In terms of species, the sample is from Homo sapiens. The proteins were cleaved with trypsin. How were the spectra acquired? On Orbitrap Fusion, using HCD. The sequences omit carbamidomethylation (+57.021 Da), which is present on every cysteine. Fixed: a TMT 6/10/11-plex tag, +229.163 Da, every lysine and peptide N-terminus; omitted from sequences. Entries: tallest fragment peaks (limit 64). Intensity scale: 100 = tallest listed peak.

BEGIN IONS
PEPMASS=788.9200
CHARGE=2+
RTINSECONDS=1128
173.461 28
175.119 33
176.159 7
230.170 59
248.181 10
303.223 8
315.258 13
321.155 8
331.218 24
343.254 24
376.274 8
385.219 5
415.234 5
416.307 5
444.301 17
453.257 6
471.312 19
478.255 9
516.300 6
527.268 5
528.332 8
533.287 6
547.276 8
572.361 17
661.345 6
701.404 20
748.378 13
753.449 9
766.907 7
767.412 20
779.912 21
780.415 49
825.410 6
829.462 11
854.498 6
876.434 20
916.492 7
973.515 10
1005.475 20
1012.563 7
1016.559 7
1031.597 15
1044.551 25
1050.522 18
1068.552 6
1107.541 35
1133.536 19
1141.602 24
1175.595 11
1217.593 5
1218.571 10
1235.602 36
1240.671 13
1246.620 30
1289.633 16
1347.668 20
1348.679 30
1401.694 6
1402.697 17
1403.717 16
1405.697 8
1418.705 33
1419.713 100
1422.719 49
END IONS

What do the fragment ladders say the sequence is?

The precursor appears at m/z 788.9200 with charge 2+; its neutral mass is 1575.825 Da.

With water plus a proton (19.018) as the starting point, the y ladder from the C-terminus reads:
y1 175.119: +156.101 = R
y? 533.287: +358.168 = a gap, left open
y? 661.345: +128.058 = tentatively Q, or A + G, order unknown
y? 748.378: +87.033 = S
y? 876.434: +128.056 = Q
y? 1005.475: +129.041 = E
y? 1133.536: +128.061 = Q
y? 1246.620: +113.084 = L/I
Going from the last y ion to the whole peptide (MH+): 330.21 = T with the terminal +229.16

We read the b series from the N-terminus, starting from a proton (1.007):
b1 331.218: +330.211 = T with the terminal +229.16
b2 444.301: +113.083 = L/I
b3 572.361: +128.060 = Q
b4 701.404: +129.043 = E
b5 829.462: +128.058 = Q
b6 916.492: +87.030 = S
b7 973.515: +57.023 = G
b8 1044.551: +71.036 = A
b9 1175.595: +131.044 = M
b10 1289.633: +114.038 = N
End of the b ladder to MH+ - H2O: 269.19 = tentatively L/I + R, order unknown

Given the precursor mass, the b ion at 1289.633 and the y ion at 175.119 break bonds that are 113.09 apart: L/I

Peptide matched to the spectrum: TLQEQSGAMNIR, computed mass 1575.824 Da. These steps cannot tell L from I.

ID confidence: 99%
Peaks accounted for: y1 175.12, y4 533.29, y6 661.35, y7 748.38, y8 876.43, y9 1005.48, y10 1133.54, y11 1246.62, b1 331.22, b2 444.30, b3 572.36, b4 701.40, b5 829.46, b6 916.49, b7 973.52, b8 1044.55, b9 1175.60, b10 1289.63, y3-NH3 385.22, a1 303.22, a2 416.31, a8 1016.56, p-H2O 2+ 779.91, intact tag 230.17
Likely interfering peptide: LQGPQTSAEVYR, 2+, precursor 789.43. Ions: b2 471.31, b3 528.33, b5 753.45, y7 825.41, b6 854.50, b8 1012.56, y9 1050.52, y10 1107.54, b9 1141.60, y11 1235.60, b10 1240.67